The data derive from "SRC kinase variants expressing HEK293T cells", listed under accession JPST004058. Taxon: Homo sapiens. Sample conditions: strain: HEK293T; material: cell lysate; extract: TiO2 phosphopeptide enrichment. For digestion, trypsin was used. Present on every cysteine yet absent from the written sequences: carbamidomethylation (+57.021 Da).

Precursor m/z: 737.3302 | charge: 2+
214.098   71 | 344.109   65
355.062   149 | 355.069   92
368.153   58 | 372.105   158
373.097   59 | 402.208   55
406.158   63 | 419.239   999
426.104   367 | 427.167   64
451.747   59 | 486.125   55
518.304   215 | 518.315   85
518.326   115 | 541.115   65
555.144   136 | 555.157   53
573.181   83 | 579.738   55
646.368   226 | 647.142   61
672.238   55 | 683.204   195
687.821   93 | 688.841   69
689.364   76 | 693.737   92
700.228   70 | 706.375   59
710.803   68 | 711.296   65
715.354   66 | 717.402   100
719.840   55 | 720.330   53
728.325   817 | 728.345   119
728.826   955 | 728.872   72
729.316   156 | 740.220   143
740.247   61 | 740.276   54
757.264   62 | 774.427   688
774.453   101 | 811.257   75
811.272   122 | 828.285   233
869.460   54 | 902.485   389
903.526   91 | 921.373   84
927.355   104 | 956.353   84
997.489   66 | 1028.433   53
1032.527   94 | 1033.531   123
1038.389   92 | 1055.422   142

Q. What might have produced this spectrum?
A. QY[Phospho]AEQGAQVPFR
Probability: 99%

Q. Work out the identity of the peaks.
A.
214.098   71 [n/a] | 344.109   65 [n/a]
355.062   149 [n/a] | 355.069   92 [b2-NH3]
368.153   58 [n/a] | 372.105   158 [n/a]
373.097   59 [n/a] | 402.208   55 [y3-NH3]
406.158   63 [n/a] | 419.239   999 [y3]
426.104   367 [b3-NH3] | 427.167   64 [n/a]
451.747   59 [y8(2+)] | 486.125   55 [n/a]
518.304   215 [y4] | 518.315   85 [n/a]
518.326   115 [n/a] | 541.115   65 [n/a]
555.144   136 [b4-NH3] | 555.157   53 [n/a]
573.181   83 [n/a] | 579.738   55 [n/a]
646.368   226 [y5] | 647.142   61 [n/a]
672.238   55 [a5] | 683.204   195 [b5-NH3]
687.821   93 [n/a] | 688.841   69 [n/a]
689.364   76 [n/a] | 693.737   92 [n/a]
700.228   70 [b5] | 706.375   59 [n/a]
710.803   68 [n/a] | 711.296   65 [n/a]
715.354   66 [n/a] | 717.402   100 [y6]
719.840   55 [n/a] | 720.330   53 [n/a]
728.325   817 [parent-H2O(2+)] | 728.345   119 [n/a]
728.826   955 [parent-NH3(2+)] | 728.872   72 [n/a]
729.316   156 [n/a] | 740.220   143 [b6-NH3]
740.247   61 [n/a] | 740.276   54 [n/a]
757.264   62 [b6] | 774.427   688 [y7]
774.453   101 [n/a] | 811.257   75 [n/a]
811.272   122 [b7-NH3] | 828.285   233 [b7]
869.460   54 [n/a] | 902.485   389 [y8]
903.526   91 [n/a] | 921.373   84 [n/a]
927.355   104 [n/a] | 956.353   84 [b8]
997.489   66 [n/a] | 1028.433   53 [n/a]
1032.527   94 [n/a] | 1033.531   123 [n/a]
1038.389   92 [b9-NH3] | 1055.422   142 [b9]